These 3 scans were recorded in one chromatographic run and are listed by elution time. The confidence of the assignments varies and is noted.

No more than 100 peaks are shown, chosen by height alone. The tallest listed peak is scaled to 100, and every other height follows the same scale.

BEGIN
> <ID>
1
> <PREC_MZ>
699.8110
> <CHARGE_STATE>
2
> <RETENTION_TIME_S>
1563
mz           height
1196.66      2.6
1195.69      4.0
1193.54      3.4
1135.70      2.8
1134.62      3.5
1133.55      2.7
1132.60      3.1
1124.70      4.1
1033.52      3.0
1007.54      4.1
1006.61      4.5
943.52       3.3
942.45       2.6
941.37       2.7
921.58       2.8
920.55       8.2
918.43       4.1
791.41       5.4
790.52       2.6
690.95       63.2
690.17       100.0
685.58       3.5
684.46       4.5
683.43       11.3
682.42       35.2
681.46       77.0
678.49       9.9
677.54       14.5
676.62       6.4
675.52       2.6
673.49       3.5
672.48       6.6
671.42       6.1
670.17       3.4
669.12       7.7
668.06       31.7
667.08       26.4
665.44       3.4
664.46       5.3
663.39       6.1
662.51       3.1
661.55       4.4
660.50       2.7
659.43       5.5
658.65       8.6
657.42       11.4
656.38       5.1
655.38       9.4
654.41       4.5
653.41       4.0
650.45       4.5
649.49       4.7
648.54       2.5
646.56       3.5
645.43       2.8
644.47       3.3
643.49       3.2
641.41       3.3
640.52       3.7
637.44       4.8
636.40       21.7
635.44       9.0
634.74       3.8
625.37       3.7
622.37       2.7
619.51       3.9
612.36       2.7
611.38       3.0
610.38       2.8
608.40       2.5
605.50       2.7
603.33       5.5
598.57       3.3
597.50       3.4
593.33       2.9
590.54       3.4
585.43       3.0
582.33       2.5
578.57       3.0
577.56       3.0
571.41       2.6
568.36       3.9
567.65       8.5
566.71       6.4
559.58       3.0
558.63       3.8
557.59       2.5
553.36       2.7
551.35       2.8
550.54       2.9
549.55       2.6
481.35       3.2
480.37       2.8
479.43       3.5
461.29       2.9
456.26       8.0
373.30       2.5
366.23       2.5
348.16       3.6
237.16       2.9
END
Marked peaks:
| m/z | ion |
|---|---|
| 456.26 | y(4) |
| 918.43 | y(8) |
| 1132.60 | y(10) +TI |
| 366.23 | b(3) +TYT |
| 608.40 | b(5) +IE |
| 941.37 | b(8) +AMM |
| 1193.54 | b(10) +HD |
| 348.16 | b(3)-H2O |
| 461.29 | b(4)-H2O |
| 237.16 | a(2) |
| 690.17 | prec-H2O++ |
| 1133.55 | y(10) isotope |
Leading candidate: TYTIEAMMHDGK picked at isotope +2
ID confidence: 0.30
Other candidates: another sequence or form (confidence 0.70)

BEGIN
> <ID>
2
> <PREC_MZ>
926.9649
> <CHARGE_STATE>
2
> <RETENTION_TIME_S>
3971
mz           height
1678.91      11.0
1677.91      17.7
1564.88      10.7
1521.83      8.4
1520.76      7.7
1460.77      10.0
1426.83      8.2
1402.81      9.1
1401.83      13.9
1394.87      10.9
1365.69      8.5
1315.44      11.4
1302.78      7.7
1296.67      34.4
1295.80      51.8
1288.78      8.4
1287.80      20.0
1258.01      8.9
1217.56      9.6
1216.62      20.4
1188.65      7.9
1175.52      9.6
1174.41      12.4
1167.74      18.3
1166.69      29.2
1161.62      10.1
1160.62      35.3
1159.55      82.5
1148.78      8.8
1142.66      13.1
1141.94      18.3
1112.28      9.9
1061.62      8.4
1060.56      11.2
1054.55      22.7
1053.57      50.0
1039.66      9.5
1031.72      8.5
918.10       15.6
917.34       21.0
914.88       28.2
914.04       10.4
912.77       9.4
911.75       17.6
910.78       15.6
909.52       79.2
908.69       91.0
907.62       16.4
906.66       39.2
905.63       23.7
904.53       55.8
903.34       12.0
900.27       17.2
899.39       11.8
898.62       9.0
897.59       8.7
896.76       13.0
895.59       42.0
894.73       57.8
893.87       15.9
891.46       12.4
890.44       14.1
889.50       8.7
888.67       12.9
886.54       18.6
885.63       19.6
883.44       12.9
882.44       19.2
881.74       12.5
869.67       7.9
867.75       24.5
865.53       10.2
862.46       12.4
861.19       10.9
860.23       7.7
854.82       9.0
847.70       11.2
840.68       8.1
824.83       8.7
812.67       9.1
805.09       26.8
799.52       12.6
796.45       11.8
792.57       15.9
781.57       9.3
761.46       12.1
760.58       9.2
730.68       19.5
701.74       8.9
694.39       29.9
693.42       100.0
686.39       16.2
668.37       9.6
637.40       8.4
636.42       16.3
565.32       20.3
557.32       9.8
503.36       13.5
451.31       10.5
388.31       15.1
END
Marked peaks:
| m/z | ion |
|---|---|
| 451.31 | y(3) +YLR |
| 565.32 | y(4) +N |
| 636.42 | y(5) +A |
| 693.42 | y(6) +G |
| 792.57 | y(7) +V |
| 906.66 | y(8) +N |
| 1053.57 | y(9) +M(+15.99) |
| 1166.69 | y(10) +I |
| 1295.80 | y(11) +E |
| 1394.87 | y(12) +V |
| 847.70 | y(15)++ +LDA |
| 557.32 | b(6) |
| 686.39 | b(7) +E |
| 799.52 | b(8) +I |
| 1060.56 | b(10) +M(+15.99)N |
| 1159.55 | b(11) +V |
| 1216.62 | b(12) +G |
| 1287.80 | b(13) +A |
| 1401.83 | b(14) +N |
| 1564.88 | b(15) +Y |
| 1677.91 | b(16) +L |
| 668.37 | b(7)-H2O |
| 1188.65 | a(12) |
| 637.40 | y(5) isotope |
| 694.39 | y(6) isotope |
| 907.62 | y(8) isotope |
| 1054.55 | y(9) isotope |
| 1061.62 | b(10) isotope |
| 1160.62 | b(11) isotope |
| 1167.74 | y(10) isotope |
| 1217.56 | b(12) isotope |
| 1288.78 | b(13) isotope |
| 1296.67 | y(11) isotope |
| 1402.81 | b(14) isotope |
| 1678.91 | b(16) isotope |
Leading candidate: SALDAVEIM(+15.99)NVGANYLR picked at isotope +1
ID confidence: 0.99
Elemental formula: C79H130N22O27S
Monoisotopic mass: 1850.9196 Da
Cleavages seen: 13 of 16

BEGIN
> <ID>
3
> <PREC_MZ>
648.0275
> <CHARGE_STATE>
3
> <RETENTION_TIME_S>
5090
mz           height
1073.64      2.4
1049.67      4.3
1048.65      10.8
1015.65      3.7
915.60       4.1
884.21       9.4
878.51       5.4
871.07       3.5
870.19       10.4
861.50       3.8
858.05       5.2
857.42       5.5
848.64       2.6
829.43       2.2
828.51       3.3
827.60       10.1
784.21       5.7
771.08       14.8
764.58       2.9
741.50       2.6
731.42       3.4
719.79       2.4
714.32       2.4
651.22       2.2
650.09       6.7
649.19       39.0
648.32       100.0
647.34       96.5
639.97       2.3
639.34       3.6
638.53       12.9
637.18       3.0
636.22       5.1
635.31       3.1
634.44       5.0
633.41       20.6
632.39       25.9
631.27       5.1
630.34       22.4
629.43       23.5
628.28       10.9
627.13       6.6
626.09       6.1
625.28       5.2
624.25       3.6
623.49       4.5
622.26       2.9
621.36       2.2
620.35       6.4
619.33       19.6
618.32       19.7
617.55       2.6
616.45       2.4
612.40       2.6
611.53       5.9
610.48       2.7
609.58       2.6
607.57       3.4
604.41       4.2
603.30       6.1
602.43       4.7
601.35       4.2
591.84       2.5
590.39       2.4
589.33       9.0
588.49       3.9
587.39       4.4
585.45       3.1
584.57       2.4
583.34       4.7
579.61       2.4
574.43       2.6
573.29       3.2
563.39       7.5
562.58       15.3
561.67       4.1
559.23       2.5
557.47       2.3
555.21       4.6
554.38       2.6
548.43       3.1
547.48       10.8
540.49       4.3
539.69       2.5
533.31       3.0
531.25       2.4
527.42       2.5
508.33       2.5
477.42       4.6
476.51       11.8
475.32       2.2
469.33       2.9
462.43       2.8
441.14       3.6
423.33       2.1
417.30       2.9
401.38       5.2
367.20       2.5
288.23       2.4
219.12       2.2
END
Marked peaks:
| m/z | ion |
|---|---|
| 288.23 | y(2) +IR |
| 401.38 | y(3) +I |
| 857.42 | y(15)++ |
| 527.42 | b(5) |
| 557.47 | b(10)++ |
| 714.32 | b(13)++ +SLN |
| 771.08 | b(14)++ +I |
| 827.60 | b(15)++ +I |
| 884.21 | b(16)++ +I |
| 628.28 | b(6) or y(5) |
Leading candidate: NLGLETIQDESLNIIIR picked at isotope +1
ID confidence: 0.80
Other candidates: another sequence or form (confidence 0.20)

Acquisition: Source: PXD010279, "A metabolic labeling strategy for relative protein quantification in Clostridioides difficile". Source species: Clostridioides difficile 630. The study establishes 15N metabolic labeling for relative protein quantification in Clostridioides difficile 630Δerm. Cytosolic proteomes of cells grown in complex medium (BHI) and two minimal media (CDMM, CDCM), harvested in late exponential and early stationary phase in biological triplicates, were spiked with a 15N-labelled heavy standard and compared with label-free quantification (NSAF, LFQ). Experimental condition: strain: 630Δerm; material: cells; extract: cytosolic protein fraction; medium: brain heart infusion (BHI) complex medium; time: late exponential phase; internal standard: 15N-labelled cells grown on 15N-CDCM. Protease for the digest: trypsin. MS/MS on LTQ Orbitrap Velos, fragmentation by CID. Fragment m/z values are accurate only to about 0.5.